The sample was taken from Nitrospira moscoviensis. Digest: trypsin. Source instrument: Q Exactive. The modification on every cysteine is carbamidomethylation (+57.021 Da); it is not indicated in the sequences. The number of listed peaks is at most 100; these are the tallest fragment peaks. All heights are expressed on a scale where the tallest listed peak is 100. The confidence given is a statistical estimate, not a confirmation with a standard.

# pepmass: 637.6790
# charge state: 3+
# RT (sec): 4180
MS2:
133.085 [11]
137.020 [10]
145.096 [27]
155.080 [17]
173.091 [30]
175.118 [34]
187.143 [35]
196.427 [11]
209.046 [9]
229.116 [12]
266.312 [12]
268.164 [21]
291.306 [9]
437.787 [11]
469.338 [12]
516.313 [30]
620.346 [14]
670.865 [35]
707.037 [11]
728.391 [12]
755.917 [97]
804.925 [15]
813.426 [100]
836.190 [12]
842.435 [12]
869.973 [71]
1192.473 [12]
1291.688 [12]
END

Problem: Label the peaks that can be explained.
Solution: 145.096 a_2 | 155.080 b_2-H2O | 173.091 b_2 | 175.118 y_1 | 229.116 internal-LD | 268.164 b_3-H2O | 516.313 y_4 | 620.346 y_10++ | 670.865 y_11++ | 728.391 y_6 | 755.917 y_13++ | 804.925 y_14-NH3++ | 813.426 y_14++ | 842.435 y_7 | 869.973 y_15++

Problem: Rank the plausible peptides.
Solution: ATLDGLTQLRNPDEVLR, 0.99

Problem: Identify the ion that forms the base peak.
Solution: The peak at m/z 813.426 is the ion y_14++, which here means the last 14 residues (DGLTQLRNPDEVLR), charge 2+.

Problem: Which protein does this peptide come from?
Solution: Small ribosomal subunit protein uS5 (rpsE, A0A0K2G9K2), residues 138 to 154.

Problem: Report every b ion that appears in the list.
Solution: b2.